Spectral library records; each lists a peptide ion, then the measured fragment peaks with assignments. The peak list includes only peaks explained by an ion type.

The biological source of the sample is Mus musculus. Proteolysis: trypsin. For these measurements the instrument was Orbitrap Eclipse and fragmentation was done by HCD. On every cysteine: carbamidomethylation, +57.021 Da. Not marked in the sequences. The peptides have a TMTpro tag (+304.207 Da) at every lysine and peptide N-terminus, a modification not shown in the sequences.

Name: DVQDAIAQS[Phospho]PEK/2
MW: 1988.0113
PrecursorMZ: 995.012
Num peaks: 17
305.214 49 tag ion
420.241 61 b1
451.320 67 y1
519.310 25 b2
647.368 20 b3
677.415 100 y3
746.436 28 y4-H3PO4
762.395 81 b4
833.431 89 b5
874.494 17 y5-H3PO4
945.530 33 y6-H3PO4
946.023 68 precursor-H3PO4^2+
1017.552 43 b7
1058.615 10 y7-H3PO4
1129.651 15 y8-H3PO4
1145.610 18 b8
1214.631 33 b9-H3PO4
Certainty: very strong, 99%

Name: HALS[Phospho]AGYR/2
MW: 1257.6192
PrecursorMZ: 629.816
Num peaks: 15
110.071 9 imm H
136.076 5 imm Y
175.119 9 y1
305.214 7 tag ion
348.212 3 b4-H3PO4^2+
412.241 3 b6-H3PO4^2+
414.279 4 a1
442.273 8 b1
466.241 6 y4
513.310 5 b2
580.828 100 precursor-H3PO4^2+
648.347 4 y6-H3PO4
695.417 3 b4-H3PO4
719.383 8 y7-H3PO4
823.475 3 b6-H3PO4
Certainty: very strong, 99%